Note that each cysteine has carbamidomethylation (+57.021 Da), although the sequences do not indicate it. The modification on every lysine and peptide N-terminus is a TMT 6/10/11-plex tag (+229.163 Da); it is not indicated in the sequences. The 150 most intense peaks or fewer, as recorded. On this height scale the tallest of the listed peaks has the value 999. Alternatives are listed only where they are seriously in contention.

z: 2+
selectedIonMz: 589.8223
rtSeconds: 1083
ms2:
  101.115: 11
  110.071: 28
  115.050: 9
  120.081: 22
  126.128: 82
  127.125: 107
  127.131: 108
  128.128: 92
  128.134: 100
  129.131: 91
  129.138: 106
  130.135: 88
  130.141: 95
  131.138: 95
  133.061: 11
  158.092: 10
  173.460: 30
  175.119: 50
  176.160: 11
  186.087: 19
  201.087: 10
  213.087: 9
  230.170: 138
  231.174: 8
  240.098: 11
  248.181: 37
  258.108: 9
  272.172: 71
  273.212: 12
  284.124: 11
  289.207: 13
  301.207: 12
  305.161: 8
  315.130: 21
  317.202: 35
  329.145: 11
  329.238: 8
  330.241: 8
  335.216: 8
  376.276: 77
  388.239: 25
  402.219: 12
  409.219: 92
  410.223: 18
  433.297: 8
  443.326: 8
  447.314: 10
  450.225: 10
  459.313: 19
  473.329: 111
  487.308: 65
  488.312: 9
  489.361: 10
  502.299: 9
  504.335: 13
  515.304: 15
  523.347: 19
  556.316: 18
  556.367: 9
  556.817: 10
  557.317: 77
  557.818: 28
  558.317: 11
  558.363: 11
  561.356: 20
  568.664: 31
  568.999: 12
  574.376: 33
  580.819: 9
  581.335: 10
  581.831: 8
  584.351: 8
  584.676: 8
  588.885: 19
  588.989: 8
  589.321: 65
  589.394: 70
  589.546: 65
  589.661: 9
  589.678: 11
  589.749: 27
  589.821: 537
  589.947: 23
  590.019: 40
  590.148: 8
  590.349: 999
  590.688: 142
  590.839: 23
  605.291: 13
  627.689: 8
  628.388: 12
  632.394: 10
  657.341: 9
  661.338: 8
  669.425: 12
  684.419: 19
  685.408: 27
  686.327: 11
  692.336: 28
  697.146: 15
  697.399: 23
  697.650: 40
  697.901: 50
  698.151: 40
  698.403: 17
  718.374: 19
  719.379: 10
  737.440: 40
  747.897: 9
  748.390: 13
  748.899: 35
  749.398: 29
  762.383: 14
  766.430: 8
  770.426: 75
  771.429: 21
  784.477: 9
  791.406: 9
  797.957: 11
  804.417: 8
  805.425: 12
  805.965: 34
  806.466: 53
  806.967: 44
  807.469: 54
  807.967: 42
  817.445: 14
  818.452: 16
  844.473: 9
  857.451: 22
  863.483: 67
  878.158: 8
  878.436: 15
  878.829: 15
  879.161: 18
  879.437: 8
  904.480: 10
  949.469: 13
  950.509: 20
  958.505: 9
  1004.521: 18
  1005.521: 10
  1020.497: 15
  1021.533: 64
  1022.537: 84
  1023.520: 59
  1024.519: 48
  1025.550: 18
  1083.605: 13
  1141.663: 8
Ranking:
#1 ASVPADSFR (confident, 99%)
Monoisotopic mass: 1177.6294 Da
Share of listed intensity explained: 37%
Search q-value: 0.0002
Protein match: Testicular spindle-associated protein SHCBP1L (SHCBP1L, Q9BZQ2)
Observed mass: 1177.630 Da
Ion assignments: 175.12 -> y1 +R, 409.22 -> y3 +SF, 692.34 -> y6 +PAD, 791.41 -> y7 +V, 878.44 -> y8 +S, 301.21 -> b1 +A, 388.24 -> b2 +S, 487.31 -> b3 +V, 770.43 -> b6 +PAD, 857.45 -> b7 +S, 1004.52 -> b8 +F, 158.09 -> y1-NH3, 305.16 -> y2-NH3, 273.21 -> a1, 459.31 -> a3, 580.82 -> p-H2O^2+, 589.82 -> p^2+, 120.08 -> immonium F, 230.17 -> intact tag, 126.13 -> reporter, 127.13 -> reporter, 127.13 -> reporter, 128.13 -> reporter, 128.13 -> reporter, 129.13 -> reporter, 129.14 -> reporter, 130.14 -> reporter, 130.14 -> reporter, 131.14 -> reporter, 231.17 -> intact tag iso1, 410.22 -> y3 iso1, 488.31 -> b3 iso1, 771.43 -> b6 iso1, 879.44 -> y8 iso1, 1005.52 -> b8 iso1

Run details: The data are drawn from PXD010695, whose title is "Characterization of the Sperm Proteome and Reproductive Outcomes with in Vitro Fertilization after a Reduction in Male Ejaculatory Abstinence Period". The sample was obtained from Homo sapiens. Sample details: material: sperm from semen; clinical group: normal. Digested with trypsin. Acquisition: HCD on Orbitrap Fusion.